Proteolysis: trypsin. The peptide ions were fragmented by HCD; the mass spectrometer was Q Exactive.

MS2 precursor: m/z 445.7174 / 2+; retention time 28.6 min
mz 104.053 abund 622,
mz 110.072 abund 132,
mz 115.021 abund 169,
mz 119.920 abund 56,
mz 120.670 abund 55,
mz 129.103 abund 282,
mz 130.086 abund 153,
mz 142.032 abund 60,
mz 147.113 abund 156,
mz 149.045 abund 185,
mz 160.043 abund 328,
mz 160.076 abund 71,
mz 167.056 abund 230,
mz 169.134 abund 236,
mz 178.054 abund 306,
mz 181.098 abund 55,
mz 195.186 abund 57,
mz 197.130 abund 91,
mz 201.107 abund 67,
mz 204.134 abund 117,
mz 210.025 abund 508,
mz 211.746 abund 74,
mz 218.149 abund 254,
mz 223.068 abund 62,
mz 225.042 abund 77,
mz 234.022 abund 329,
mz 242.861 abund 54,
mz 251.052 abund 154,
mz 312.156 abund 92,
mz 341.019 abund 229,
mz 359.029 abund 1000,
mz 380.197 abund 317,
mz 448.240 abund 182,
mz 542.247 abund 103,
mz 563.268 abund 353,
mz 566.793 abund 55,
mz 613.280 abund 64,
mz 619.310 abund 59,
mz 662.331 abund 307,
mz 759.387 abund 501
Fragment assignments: y1 +K 147.113, y2 +A 218.149, y4 +TE 448.240, y5 +D 563.268, y6 +V 662.331, y7 +P 759.387, y7++ 380.197, y1-H2O 129.103, y1-NH3 130.086, a2 201.107, int. PVD 312.156, int. PVDTE 542.247, int. PVDTEA 613.280, Imm-M 104.053
Likeliest peptide: MPVDTEAK (prob. 0.99)
Chemical formula: C37H63N9O14S; Monoisotopic mass: 889.4215 Da; Intensity explained: 42%